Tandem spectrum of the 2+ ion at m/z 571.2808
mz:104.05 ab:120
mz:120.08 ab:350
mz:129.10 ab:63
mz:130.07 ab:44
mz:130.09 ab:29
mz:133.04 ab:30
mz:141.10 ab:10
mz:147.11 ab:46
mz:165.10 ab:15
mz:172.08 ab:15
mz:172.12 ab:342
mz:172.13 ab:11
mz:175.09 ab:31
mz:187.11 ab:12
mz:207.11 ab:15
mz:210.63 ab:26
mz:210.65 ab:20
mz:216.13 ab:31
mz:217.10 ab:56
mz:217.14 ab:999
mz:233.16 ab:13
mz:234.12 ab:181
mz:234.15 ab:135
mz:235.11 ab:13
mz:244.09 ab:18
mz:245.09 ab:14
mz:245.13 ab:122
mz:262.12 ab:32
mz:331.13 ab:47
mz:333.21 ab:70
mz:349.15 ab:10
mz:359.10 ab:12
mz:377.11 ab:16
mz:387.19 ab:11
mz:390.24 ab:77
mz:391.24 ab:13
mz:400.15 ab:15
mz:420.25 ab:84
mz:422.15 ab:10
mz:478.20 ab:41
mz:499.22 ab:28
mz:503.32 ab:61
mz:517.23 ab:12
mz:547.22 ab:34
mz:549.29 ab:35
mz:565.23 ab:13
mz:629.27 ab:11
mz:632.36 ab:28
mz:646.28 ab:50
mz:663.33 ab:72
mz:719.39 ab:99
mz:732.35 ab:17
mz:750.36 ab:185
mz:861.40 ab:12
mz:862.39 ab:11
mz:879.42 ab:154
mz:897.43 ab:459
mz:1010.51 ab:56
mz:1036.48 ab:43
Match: MIFSNESVSK - confident, 99%
Chemical formula: C49H80N12O17S
Precursor error: -1.3 ppm
Matched intensity: 71%
Source protein: Ribose-phosphate pyrophosphokinase (prs, Q181B3)
Position in protein: 305-314
Peak labels: imm(M) 104.05; imm(F) 120.08; y1-H2O 129.10; y1-NH3 130.09; y1 147.11; SV internal 187.11; FS-CO internal 207.11; y2-H2O 216.13; FS-H2O internal 217.10; a2 217.14; y2 234.15; FS internal 235.11; NE internal 244.09; b2 245.13; SNE internal 331.13; y3 333.21; FSN internal 349.15; y4 420.25; FSNE internal 478.20; y5 549.29; y6 663.33; y7-H2O 732.35; y7 750.36; y8-H2O 879.42; y8 897.43; y9 1010.51

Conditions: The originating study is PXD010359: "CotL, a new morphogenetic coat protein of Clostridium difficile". Sampled organism(s): Clostridioides difficile 630. Spore protein pellets in 8 M urea/100 mM NH4HCO3, sonicated, reduced (TCEP), alkylated (iodoacetamide), digested with Lys-C then trypsin, C18 desalted; nLC-1000 coupled to Q Exactive HF, DDA. The sample: strain: 630; material: spores; extract: total spore proteins, urea 8 M. Peptides were generated by digestion with trypsin. Instrument and fragmentation method: Q Exactive HF, HCD.